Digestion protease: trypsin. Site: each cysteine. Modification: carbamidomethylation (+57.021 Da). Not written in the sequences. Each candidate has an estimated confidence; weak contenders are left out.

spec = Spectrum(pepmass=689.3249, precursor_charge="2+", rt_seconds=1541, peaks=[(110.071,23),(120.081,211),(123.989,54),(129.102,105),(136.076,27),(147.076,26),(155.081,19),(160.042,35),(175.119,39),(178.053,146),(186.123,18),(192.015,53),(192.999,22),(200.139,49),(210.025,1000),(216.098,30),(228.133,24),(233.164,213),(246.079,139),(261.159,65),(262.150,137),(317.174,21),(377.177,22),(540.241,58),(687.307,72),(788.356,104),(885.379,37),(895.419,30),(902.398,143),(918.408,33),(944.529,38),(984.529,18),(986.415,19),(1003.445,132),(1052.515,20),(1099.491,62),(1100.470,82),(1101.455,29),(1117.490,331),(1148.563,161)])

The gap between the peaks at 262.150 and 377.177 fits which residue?
Gap: 115.027 | Match: aspartate (D) | Residue mass: 115.027

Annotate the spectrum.
120.081 imm. F, 136.076 imm. Y, 175.119 y1, 200.139 internal-LN-CO, 216.098 internal-NT, 228.133 internal-LN, 233.164 a2, 261.159 b2, 262.150 y2, 377.177 y3, 540.241 y4, 687.307 y5, 788.356 y6, 885.379 y7-NH3, 902.398 y7, 986.415 y8-NH3, 1003.445 y8, 1100.470 y9-NH3, 1117.490 y9

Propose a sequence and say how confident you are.
- FLNTNTFYDSR | 99%

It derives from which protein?
Clathrin heavy chain (ACA1_167070, L8H0U7), residues 892 to 902.

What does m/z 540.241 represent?
The ion y4 accounts for m/z 540.241: the last 4 residues (YDSR), charge 1+.

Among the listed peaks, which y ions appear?
y1, y2, y3, y4, y5, y6, y7, y8 and y9.